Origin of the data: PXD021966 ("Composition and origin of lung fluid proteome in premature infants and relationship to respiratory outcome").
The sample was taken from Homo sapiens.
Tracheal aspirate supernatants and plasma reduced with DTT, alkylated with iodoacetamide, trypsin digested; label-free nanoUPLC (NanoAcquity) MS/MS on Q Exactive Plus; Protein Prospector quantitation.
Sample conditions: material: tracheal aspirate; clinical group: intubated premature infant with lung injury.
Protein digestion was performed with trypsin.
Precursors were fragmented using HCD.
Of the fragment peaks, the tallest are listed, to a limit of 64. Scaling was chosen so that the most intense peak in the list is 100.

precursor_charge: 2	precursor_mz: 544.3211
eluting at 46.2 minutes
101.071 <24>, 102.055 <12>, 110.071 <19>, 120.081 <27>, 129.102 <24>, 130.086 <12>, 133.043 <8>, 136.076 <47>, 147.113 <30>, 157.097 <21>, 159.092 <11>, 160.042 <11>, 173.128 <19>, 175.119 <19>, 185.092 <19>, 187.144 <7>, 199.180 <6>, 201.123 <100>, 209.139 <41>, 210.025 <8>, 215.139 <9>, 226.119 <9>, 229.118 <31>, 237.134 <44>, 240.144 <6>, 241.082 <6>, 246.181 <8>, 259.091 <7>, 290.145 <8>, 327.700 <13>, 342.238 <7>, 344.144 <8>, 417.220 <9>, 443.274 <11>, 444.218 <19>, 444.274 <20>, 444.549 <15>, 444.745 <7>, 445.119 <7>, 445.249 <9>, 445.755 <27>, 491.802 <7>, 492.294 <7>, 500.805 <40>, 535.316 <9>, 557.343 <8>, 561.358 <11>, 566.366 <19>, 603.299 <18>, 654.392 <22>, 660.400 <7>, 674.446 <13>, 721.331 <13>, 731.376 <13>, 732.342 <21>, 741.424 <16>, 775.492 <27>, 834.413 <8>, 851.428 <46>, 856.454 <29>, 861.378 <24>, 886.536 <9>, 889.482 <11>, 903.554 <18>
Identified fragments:
y1: 147.113
y2: 246.181
y5: 561.358
y6: 674.446
y7: 775.492
y8: 903.554
y9++: 500.805
b2: 185.092
y1-H2O: 129.102
y1-NH3: 130.086
y3-NH3: 342.238
y8-H2O++: 443.274
y9-H2O++: 491.802
y9-NH3++: 492.294
a2: 157.097
precursor-H2O++: 535.316
Q immonium: 101.071
Interpretation: SPQTLTTIVK
Estimated confidence: 99%
Modifications: none
Molecular formula: C48H86N12O16
Theoretical neutral mass: 1086.6285 Da
Precursor error: -0.8 ppm
Share of listed intensity explained: 25%
Bond coverage: 7 of 9
Protein: Grancalcin (GCA, P28676)
Precursor neutral mass: 1086.628 Da
Cleavage: one end was not made by the enzyme
Stretches of unproven order: T6-I8